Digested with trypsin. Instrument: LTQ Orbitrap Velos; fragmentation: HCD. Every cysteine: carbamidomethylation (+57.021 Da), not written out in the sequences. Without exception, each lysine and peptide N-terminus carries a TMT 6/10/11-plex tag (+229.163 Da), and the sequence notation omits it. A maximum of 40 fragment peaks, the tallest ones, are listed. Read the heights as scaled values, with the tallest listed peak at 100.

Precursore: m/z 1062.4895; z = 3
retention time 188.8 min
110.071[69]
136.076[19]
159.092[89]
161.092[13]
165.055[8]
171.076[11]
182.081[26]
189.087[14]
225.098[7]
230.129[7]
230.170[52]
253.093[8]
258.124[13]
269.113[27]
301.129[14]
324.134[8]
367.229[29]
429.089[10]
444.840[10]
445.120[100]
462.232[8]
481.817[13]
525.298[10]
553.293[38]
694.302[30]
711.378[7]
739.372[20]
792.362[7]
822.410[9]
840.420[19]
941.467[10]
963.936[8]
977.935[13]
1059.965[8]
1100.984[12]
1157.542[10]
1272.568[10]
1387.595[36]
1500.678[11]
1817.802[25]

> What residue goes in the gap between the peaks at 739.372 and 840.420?
The interval measures 101.048 and matches threonine (T), residue mass 101.048.

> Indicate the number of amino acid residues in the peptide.
Number of residues: 25.

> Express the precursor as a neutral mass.
Computed: 3184.447 Da. Method: (m/z − 1.00728) × 3.

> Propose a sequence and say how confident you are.
HGEWTTTDDDITTDHYTQIVWATSY - 99%

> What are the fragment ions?
imm H = 110.071; imm Y = 136.076; imm W = 159.092; TS-28 internal = 161.092; TS-18 internal = 171.076; y(1) = 182.081; TS internal = 189.087; DH-28 internal = 225.098; WA-28 internal = 230.129; cleaved tag = 230.170; DH internal = 253.093; WA internal = 258.124; y(2) = 269.113; HY internal = 301.129; b(1) = 367.229; b(6)-18^2 = 462.232; a(3) = 525.298; b(3) = 553.293; b(10)^2 = 694.302; a(4) = 711.378; b(4) = 739.372; b(12)-18^2 = 792.362; b(5)-18 = 822.410; b(5) = 840.420; b(6) = 941.467; b(15)^2 = 977.935; b(17)-18^2 = 1100.984; b(8) = 1157.542; b(9) = 1272.568; b(10) = 1387.595; b(11) = 1500.678; b(14) = 1817.802

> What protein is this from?
Cysteine-rich secretory protein 1 (CRISP1, P54107), residues 128 to 152.

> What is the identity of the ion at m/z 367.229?
That peak, m/z 367.229, is b(1): the first residue (H), charge 1+.

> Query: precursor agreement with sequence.
That is an error of +0.1 ppm, since the calculated m/z is 1062.4894.

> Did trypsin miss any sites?
None.